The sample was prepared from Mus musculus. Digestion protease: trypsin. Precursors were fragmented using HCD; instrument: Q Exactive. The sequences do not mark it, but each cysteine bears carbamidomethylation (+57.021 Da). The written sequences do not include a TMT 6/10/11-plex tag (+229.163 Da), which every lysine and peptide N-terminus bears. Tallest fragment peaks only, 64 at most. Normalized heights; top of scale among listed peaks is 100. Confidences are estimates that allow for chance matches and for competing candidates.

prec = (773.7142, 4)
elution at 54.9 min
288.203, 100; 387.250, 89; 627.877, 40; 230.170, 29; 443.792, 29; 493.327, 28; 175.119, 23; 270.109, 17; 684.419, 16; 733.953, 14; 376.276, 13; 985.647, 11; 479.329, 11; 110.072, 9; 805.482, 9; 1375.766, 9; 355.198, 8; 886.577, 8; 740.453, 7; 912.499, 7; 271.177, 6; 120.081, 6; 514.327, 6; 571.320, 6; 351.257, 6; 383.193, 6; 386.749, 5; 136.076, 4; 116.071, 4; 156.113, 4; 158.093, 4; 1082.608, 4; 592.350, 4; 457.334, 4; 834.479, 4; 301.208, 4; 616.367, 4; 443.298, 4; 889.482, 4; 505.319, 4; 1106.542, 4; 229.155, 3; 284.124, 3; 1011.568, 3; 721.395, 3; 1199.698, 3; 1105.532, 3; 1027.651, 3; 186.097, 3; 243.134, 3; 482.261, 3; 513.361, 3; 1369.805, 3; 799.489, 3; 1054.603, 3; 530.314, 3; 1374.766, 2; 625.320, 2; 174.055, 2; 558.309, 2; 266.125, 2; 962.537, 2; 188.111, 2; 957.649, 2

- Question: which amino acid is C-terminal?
  Arginine, written R.

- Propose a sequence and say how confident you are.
  AKDIVPGDIVE(+14.02)IAVGDKVPADIR
Conf.: fairly high, 90%

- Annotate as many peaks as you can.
  158.093 is y1-NH3; 175.119 is y1; 230.170 is intact tag; 243.134 is VE(+14.02) internal; 270.109 is PGD internal; 271.177 is y2-NH3; 284.124 is PAD internal; 288.203 is y2; 301.208 is b1; 383.193 is PGDI internal; 387.250 is b3(2+); 443.792 is b4(2+); 457.334 is KV internal; 482.261 is PGDIV internal; 493.327 is b5(2+); 505.319 is y7-H2O(2+); 514.327 is y7(2+); 530.314 is GDK internal; 571.320 is y5; 625.320 is PGDIVE(+14.02) internal; 627.877 is b8(2+); 684.419 is b9(2+); 733.953 is b10(2+); 805.482 is b11(2+); 886.577 is b4; 957.649 is a5; 985.647 is b5; 1027.651 is y7; 1199.698 is y9; 1369.805 is y11

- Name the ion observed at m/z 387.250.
  The ion b3(2+) gives the peak at m/z 387.250; it corresponds to the first 3 residues (AKD), charge 2+.

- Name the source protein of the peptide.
  Sarcoplasmic/endoplasmic reticulum calcium ATPase 2 (Atp2a2, O55143), residues 142 to 164.

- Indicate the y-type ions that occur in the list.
  y1, y2, y5, y7, y9 and y11.